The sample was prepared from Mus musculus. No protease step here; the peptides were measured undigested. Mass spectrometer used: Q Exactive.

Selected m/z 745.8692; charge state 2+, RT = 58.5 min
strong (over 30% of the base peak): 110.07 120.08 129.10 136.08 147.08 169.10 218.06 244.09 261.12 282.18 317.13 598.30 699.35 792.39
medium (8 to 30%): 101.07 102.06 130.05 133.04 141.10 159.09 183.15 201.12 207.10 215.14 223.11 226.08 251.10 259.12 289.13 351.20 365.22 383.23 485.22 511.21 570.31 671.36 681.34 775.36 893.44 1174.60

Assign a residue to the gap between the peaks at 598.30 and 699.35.
The spacing of 101.05 matches threonine (T), whose residue mass is 101.05.

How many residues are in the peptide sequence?
It contains 14 residues.

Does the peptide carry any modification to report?
Affirmative: carbamidomethylation on C1.

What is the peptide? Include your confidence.
C(+57.02)GVPAITPALSYNQ (high)

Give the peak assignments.
y(1) = 147.08, y(2) = 261.12, y(4) = 511.21, y(7) = 792.39, y(8) = 893.44, y(11) = 1174.60, b(2) = 218.06, b(3) = 317.13, b(5) = 485.22, b(6) = 598.30, b(7) = 699.35, y(1)-17 = 130.05, y(2)-17 = 244.09, y(7)-17 = 775.36, b(7)-18 = 681.34, a(1) = 133.04, a(3) = 289.13, a(6) = 570.31, a(7) = 671.36, internal PA-28 = 141.10, internal PA = 169.10, internal LS = 201.12, internal IT = 215.14, internal SY-28 = 223.11, internal SY = 251.10, internal PAI = 282.18, internal PAIT = 383.23, immonium Q = 101.07, immonium Y = 136.08

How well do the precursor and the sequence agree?
The calculated m/z equals 745.8690; accordingly, the error equals +0.2 ppm.